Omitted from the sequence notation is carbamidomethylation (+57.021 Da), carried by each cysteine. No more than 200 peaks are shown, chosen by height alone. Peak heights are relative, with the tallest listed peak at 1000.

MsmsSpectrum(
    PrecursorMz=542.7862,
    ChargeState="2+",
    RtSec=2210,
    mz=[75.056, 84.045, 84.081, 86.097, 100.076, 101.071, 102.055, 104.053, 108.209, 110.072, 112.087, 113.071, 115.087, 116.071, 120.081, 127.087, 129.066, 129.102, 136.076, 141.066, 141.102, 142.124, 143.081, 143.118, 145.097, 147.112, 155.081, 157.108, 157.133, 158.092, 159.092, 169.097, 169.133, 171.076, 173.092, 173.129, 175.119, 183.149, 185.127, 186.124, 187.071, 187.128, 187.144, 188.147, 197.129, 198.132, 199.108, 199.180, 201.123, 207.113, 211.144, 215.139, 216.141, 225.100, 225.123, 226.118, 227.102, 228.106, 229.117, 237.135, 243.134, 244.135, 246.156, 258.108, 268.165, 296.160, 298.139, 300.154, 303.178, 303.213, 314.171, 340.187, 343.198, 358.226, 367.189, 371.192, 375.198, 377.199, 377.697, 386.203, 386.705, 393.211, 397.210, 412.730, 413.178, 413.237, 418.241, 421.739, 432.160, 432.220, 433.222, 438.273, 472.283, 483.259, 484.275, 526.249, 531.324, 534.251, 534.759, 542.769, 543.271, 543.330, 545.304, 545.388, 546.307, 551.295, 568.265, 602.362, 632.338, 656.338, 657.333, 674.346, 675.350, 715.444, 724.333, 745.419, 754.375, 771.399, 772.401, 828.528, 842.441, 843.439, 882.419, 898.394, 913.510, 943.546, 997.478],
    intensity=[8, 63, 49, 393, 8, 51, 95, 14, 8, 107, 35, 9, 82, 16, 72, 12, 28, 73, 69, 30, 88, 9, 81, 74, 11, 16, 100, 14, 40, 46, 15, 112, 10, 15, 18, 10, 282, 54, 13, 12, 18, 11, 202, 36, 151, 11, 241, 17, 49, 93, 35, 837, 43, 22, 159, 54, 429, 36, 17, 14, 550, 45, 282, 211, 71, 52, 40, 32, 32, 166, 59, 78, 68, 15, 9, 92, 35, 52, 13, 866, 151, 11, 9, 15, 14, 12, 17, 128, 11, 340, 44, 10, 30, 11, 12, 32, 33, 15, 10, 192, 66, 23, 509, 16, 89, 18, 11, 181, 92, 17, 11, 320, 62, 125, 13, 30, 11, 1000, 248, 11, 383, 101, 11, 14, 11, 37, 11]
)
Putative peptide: ELAPELGEAR, 0.99
Mods: none; Molecular formula: C46H77N13O17; Monoisotopic mass: 1083.5560 Da; Precursor mass error: +1.7 ppm; Matched intensity: 70%; Backbone bonds with an ion: 8 of 9; Source protein: Aspartate kinase/homoserine dehydrogenase (MXAN_2278, Q1DA24); Position in protein: 77-86; Organism: Myxococcus xanthus
What each peak is:
* 175.119 = y(1) +R
* 246.156 = y(2) +A
* 375.198 = y(3) +E
* 432.220 = y(4) +G
* 545.304 = y(5) +L
* 674.346 = y(6) +E
* 771.399 = y(7) +P
* 386.203 = y(7)^2
* 842.441 = y(8) +A
* 243.134 = b(2) +EL
* 314.171 = b(3) +A
* 157.108 = y(1)-H2O
* 158.092 = y(1)-NH3
* 656.338 = y(6)-H2O
* 754.375 = y(7)-NH3
* 377.199 = y(7)-H2O^2
* 225.123 = b(2)-H2O
* 296.160 = b(3)-H2O
* 393.211 = b(4)-H2O
* 102.055 = a(1)
* 215.139 = a(2)
* 141.102 = internal AP-CO
* 157.133 = internal LA-CO
* 169.097 = internal AP
* 185.127 = internal LA
* 187.071 = internal GE
* 199.108 = internal PE-CO
* 227.102 = internal PE
* 298.139 = internal APE
* 300.154 = internal ELG
* 340.187 = internal PEL
* 397.210 = internal PELG
* 526.249 = internal PELGE
* 84.045 = E-H2O immonium
* 86.097 = L/I immonium
* 112.087 = R-NH3 immonium
* 216.141 = a(2) isotope
* 228.106 = internal PE isotope
* 244.135 = b(2) isotope
* 377.697 = y(7)-H2O^2 isotope
* 386.705 = y(7)^2 isotope
* 433.222 = y(4) isotope
* 546.307 = y(5) isotope
* 675.350 = y(6) isotope
* 772.401 = y(7) isotope
* 843.439 = y(8) isotope
Looks chimeric with: AADLIALDKR, charge 2, m/z 543.32; its peaks: b(2) 143.081, b(3) 258.108, y(2) 303.213, b(4) 371.192, y(3) 418.241, b(5) 484.275, y(4) 531.324, y(5) 602.362, y(6) 715.444, y(7) 828.528

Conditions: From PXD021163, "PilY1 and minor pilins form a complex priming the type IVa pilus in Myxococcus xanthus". Organism(s): Myxococcus xanthus DK 1622. Conditions of this sample: strain: DK1622 derivative. Proteins were subjected to digestion with trypsin. Which instrument? Q Exactive.